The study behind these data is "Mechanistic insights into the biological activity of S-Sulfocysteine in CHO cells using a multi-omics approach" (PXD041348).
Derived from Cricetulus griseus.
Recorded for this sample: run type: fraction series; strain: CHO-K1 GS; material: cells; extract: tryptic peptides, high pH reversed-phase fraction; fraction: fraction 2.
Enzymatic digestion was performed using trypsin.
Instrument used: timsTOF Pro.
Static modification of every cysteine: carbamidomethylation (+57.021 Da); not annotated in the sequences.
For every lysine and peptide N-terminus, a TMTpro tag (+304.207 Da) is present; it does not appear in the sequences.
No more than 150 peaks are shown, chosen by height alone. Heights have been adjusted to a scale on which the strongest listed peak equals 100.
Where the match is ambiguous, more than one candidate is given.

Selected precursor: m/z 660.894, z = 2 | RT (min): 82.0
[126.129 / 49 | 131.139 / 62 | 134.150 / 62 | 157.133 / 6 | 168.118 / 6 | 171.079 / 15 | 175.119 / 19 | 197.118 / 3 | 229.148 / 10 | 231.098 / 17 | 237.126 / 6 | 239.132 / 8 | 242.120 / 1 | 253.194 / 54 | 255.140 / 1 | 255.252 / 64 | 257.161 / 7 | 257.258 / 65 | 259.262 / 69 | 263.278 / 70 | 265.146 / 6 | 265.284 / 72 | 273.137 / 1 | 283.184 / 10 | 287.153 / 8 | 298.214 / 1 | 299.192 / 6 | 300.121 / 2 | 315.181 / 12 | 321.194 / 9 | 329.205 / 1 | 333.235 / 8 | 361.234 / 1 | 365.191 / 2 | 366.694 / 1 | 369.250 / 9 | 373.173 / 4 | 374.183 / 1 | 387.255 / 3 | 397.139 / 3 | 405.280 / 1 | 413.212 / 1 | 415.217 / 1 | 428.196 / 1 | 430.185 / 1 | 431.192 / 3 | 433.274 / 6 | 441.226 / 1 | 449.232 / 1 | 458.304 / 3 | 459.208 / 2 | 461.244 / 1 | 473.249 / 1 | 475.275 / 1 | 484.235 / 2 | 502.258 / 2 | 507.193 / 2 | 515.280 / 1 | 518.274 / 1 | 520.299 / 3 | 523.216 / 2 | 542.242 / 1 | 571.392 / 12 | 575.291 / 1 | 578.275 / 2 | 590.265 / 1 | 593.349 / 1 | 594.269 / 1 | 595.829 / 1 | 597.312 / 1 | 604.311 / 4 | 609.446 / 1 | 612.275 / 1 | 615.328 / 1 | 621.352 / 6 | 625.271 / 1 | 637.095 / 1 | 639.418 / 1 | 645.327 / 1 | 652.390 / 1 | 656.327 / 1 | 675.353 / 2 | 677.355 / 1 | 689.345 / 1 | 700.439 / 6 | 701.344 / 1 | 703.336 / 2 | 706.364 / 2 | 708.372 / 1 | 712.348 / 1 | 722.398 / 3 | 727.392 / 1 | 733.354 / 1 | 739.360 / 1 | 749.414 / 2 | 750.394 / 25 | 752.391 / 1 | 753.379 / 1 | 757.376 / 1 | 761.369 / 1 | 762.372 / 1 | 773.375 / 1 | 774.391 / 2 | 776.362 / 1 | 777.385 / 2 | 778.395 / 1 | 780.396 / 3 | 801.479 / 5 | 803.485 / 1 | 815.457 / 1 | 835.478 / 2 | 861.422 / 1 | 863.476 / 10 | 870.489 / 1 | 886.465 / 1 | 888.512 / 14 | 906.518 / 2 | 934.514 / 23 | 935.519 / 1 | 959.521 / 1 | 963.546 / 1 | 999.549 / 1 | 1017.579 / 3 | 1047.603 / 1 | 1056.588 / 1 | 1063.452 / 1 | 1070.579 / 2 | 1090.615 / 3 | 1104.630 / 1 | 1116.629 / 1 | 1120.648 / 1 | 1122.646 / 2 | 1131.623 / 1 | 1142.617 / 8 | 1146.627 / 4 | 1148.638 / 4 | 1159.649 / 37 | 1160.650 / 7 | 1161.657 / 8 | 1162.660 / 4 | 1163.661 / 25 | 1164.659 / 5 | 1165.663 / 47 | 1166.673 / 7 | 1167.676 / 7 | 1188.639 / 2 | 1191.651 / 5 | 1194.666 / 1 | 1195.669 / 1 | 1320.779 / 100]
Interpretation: QSTELALVR (fairly high)
PTMs: only the fixed ones; Formula: C51[13C]7H102N14[15N]2O18; Backbone bonds with an ion: 8 of 8; Observed mass: 1319.773 Da; Residues whose order the peaks leave open: none
Identified fragments: 1320.779 prec, 134.150 reporter, 131.139 reporter, 126.129 reporter, 750.394 b(4), 934.514 b(6), 175.119 y(1), 888.512 y(8), 571.392 y(5), 863.476 b(5), 257.161 y(2)-NH3, 433.274 b(1), 621.352 b(3), 700.439 y(6), 801.479 y(7), 520.299 b(2), 458.304 y(4), 722.398 a(4), 906.518 a(6), 835.478 a(5), 1047.603 b(7), 405.280 a(1), 593.349 a(3), 935.519 b(6) iso1